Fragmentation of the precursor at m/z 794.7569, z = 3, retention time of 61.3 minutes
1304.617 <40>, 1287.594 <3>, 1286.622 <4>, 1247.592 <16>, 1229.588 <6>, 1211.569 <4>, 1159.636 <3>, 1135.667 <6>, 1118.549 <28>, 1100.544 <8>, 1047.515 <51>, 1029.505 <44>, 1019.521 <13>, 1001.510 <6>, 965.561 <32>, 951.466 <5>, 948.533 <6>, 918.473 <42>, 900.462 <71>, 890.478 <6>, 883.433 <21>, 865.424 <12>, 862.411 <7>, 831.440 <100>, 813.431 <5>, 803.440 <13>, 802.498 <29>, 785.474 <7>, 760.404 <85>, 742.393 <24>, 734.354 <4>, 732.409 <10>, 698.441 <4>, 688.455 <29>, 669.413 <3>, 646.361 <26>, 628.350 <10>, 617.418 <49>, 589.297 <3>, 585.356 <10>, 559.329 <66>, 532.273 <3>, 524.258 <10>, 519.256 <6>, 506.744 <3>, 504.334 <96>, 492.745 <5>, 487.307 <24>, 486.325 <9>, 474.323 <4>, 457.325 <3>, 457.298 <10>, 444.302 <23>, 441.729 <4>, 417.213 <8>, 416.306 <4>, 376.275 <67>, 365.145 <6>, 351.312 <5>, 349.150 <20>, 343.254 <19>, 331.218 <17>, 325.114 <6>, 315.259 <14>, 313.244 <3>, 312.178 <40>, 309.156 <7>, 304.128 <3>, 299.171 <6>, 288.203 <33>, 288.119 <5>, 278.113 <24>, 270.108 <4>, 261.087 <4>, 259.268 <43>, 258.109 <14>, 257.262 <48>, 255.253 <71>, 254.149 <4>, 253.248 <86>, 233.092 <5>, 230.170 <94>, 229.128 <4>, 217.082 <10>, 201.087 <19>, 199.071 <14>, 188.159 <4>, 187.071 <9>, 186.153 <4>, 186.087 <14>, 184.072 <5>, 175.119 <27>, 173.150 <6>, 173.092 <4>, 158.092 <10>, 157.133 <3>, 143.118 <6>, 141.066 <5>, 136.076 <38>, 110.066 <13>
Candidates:
1) [TMT6plex]-TIDSNASEAEGIYNAIQK[TMT6plex] 99%
Modifications: a TMT 6/10/11-plex tag on the N-terminus and a TMT 6/10/11-plex tag on K18 | Chemical formula: C97[13C]8H170N24[15N]2O36 | Precursor error: +0.4 ppm | Share of listed intensity explained: 69% | Cleavages seen: 17 of 17 | From protein: Transaldolase (KIW84_036279, A0A9D5B6T3) | Species: Pisum sativum
Peak labels:
136.076	immonium Y
158.092	int. NA-CO
173.092	int. EA-CO
186.087	int. NA
187.071	int. EG
199.071	int. SE-H2O
201.087	int. EA
217.082	int. SE
230.170	cleaved tag
258.109	int. AEG
270.108	int. ASE-H2O
278.113	int. YN
288.119	int. ASE
299.171	int. NAI
331.218	b1
349.150	int. YNA
376.275	y1
416.306	a2
444.302	b2
486.325	y2-H2O
487.307	y2-NH3
504.334	y2
559.329	b3
617.418	y3
628.350	b4-H2O
646.361	b4
688.455	y4
732.409	a5
742.393	b5-H2O
760.404	b5
785.474	y5-NH3
802.498	y5
803.440	a6
813.431	b6-H2O
831.440	b6
890.478	a7
900.462	b7-H2O
918.473	b7
948.533	y6-NH3
965.561	y6
1019.521	a8
1029.505	b8-H2O
1047.515	b8
1100.544	b9-H2O
1118.549	b9
1135.667	y8
1229.588	b10-H2O
1247.592	b10
1287.594	b11-NH3
1304.617	b11

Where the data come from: Organism of origin: Lathyrus oleraceus subsp. oleraceus. Conditions of this sample: material: seed protein isolate. Proteolysis: trypsin. The peptides were measured on Q Exactive.